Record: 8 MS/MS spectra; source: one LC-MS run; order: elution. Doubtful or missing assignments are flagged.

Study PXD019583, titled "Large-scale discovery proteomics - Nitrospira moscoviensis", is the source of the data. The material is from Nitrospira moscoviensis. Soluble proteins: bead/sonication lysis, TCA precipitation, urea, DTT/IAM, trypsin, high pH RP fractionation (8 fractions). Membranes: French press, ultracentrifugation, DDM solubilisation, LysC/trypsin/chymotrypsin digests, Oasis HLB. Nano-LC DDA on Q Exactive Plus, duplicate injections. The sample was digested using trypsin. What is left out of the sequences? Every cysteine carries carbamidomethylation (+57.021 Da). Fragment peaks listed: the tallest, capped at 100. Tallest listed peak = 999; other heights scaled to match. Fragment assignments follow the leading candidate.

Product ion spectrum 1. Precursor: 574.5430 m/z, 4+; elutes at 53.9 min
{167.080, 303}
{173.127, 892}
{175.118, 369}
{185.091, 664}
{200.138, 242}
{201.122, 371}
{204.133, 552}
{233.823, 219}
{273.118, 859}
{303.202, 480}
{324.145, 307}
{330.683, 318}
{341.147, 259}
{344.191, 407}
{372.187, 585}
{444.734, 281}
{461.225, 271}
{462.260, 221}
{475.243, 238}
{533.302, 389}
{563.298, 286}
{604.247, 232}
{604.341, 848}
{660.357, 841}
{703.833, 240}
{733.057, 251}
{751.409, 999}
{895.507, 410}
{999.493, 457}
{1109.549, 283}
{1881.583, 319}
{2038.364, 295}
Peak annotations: {"y1": 175.12, "y4": 462.26, "y5": 533.30, "y6": 604.34, "y7": 751.41, "y8^2": 444.73, "b2": 185.09, "b2-18": 167.08}
Candidate: PSLSSTSSRPTTGFHFAASLSR at M+1
Match confidence: strong
Runners-up: none

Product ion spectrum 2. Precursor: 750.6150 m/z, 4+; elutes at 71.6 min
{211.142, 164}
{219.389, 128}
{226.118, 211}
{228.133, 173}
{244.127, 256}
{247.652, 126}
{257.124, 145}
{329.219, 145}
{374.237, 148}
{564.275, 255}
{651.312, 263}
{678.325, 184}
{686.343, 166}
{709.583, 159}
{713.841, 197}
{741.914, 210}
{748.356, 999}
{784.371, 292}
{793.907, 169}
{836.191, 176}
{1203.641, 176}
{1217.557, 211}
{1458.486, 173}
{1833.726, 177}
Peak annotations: {"y4": 564.28, "y5": 651.31, "y6": 748.36, "b3": 244.13, "b3-18": 226.12}
Candidate: VGSLPILFGEHHESHAASAFYPSPYER at M+1
Match confidence: weak
Runners-up: none

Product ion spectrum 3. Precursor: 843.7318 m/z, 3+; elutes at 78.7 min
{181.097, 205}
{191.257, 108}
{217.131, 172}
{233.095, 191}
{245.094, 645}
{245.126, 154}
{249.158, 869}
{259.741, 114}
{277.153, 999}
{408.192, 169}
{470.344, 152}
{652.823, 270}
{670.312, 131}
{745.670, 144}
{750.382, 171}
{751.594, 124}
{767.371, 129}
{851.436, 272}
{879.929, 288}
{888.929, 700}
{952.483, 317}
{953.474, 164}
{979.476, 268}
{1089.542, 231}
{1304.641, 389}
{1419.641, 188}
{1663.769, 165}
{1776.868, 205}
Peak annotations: {"y7": 750.38, "y8": 851.44, "y9": 952.48, "y10": 1089.54, "y13": 1304.64, "y13^2": 652.82, "y14": 1419.64, "y17": 1776.87, "y17^2": 888.93, "b2": 277.15, "b3": 408.19, "y17-18^2": 879.93, "a2": 249.16, "int(PF-28)": 217.13, "int(MT)": 233.10, "int(PM[Oxidation])": 245.09, "int(PF)": 245.13}
Candidate: LYMTPM[Oxidation]PFLN[Deamidated]GGTHTTGSGLNFR
Match confidence: weak
Runners-up: none

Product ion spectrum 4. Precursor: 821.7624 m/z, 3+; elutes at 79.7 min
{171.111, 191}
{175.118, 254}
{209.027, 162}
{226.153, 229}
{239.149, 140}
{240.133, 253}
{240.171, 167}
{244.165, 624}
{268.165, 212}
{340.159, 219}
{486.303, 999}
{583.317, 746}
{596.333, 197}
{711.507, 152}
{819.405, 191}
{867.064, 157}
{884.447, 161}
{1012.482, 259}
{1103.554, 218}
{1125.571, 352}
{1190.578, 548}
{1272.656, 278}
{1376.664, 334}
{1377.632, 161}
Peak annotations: {"y2": 244.17, "y6": 583.32, "y10": 1012.48, "y11": 1125.57, "y12": 1272.66, "b2": 171.11, "y2-18": 226.15, "int(PGAN)": 340.16}
Candidate: VAQKLDELGVHFIEGGWPGANPK at M+1
Match confidence: strong
Runners-up: none

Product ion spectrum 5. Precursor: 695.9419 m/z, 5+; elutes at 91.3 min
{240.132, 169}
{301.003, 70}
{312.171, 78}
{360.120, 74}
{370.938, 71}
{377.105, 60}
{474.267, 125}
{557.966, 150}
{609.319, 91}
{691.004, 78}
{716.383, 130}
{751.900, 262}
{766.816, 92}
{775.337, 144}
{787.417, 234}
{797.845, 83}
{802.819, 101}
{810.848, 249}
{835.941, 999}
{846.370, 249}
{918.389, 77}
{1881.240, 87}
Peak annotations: {"y4": 474.27, "y10^2": 609.32, "y12^2": 716.38, "y13^2": 751.90, "y14^2": 787.42, "y15^2": 835.94, "b10": 918.39, "b16^2": 775.34, "b17^2": 810.85, "b18^2": 846.37, "b16-17^2": 766.82, "int(PAA)": 240.13}
Candidate: N[Deamidated]GHGGGTAQHPGFSWGAAIPAAITPEFVRDEVAR at M+1
Match confidence: strong
Runners-up: none

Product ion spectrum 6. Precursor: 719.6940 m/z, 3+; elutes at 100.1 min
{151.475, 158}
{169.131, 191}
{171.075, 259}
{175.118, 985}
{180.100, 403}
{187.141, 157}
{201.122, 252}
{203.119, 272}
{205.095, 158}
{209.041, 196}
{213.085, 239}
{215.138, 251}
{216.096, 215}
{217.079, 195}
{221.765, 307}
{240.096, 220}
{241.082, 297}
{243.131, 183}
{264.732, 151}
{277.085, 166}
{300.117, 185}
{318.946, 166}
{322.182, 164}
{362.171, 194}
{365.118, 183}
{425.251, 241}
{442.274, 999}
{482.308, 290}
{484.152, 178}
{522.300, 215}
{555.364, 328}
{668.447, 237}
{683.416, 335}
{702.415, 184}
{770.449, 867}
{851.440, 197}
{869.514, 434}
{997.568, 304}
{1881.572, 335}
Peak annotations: {"y1": 175.12, "y4": 442.27, "y5": 555.36, "y6": 683.42, "y7": 770.45, "y8": 869.51, "y10": 997.57, "y4-17": 425.25, "b2-18": 171.08, "b3-18": 300.12, "int(FG)": 205.10, "int(EL-28)": 215.14, "int(SQ)": 216.10, "int(EL)": 243.13, "int(DVF)": 362.17}
Candidate: STELM[Oxidation]YGDVFGAVSQIPGLR at M+1
Match confidence: strong
Runners-up: none

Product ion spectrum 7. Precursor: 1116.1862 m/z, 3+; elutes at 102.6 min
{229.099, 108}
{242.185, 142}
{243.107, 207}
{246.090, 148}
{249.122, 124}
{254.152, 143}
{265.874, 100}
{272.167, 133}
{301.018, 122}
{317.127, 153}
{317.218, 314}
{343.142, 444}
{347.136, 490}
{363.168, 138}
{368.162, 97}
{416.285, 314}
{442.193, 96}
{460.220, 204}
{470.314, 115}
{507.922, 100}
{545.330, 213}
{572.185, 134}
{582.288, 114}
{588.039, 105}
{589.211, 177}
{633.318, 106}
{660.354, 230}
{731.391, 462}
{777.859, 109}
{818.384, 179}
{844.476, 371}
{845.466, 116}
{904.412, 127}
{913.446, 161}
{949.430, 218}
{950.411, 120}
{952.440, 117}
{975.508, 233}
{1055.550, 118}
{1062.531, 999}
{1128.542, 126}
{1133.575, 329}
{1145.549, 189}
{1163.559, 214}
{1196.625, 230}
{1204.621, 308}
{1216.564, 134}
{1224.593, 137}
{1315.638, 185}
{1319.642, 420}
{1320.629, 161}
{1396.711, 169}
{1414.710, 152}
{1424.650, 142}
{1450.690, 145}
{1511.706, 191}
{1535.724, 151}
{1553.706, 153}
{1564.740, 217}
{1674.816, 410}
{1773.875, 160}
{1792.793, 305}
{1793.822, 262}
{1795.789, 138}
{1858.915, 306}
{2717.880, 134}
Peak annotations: {"y3": 317.22, "y4": 416.29, "y5": 545.33, "y6": 660.35, "y7": 731.39, "y8": 844.48, "y9": 975.51, "y11": 1133.58, "y12": 1204.62, "y13": 1319.64, "y14": 1450.69, "y15": 1564.74, "y17": 1792.79, "b2": 242.19, "b5": 633.32, "b7": 818.38, "b8": 949.43, "b9": 1062.53, "b10": 1163.56, "b10^2": 582.29, "b12": 1424.65, "y18-17^2": 952.44, "b10-18": 1145.55, "b13-17": 1535.72, "int(PM)": 229.10, "int(NQ)": 243.11, "int(MN)": 246.09, "int(TF)": 249.12, "int(MGQ)": 317.13, "int(PMN)": 343.14, "int(TFN)": 363.17, "int(PMNMD)": 589.21}
Candidate: KLMEMGQMLTFNQPMNMDAASMIADEVGIK at M+2
Match confidence: moderate
Runners-up: KLMEMGQMLTFNQ[Deamidated]PMNMDAASMIADEVGIK at M+1 [very weak]; KLMEMGQMLTFN[Deamidated]QPMNMDAASMIADEVGIK at M+1 [very weak]

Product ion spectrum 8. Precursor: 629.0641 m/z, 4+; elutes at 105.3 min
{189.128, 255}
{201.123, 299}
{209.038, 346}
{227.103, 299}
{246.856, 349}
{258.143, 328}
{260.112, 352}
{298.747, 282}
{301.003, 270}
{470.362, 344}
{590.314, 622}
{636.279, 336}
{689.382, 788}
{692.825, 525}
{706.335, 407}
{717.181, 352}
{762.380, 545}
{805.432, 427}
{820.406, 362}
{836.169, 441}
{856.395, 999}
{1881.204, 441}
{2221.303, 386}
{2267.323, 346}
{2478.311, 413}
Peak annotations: {"y5": 590.31, "y6": 689.38, "y13^2": 762.38, "b10^2": 636.28, "b14^2": 856.40}
Candidate: RAWYLGRSDLFPVPIVNGMLR with an iron(III) ion in place of three protons (+52.911 Da) (unlocalised)
Match confidence: weak
Runners-up: none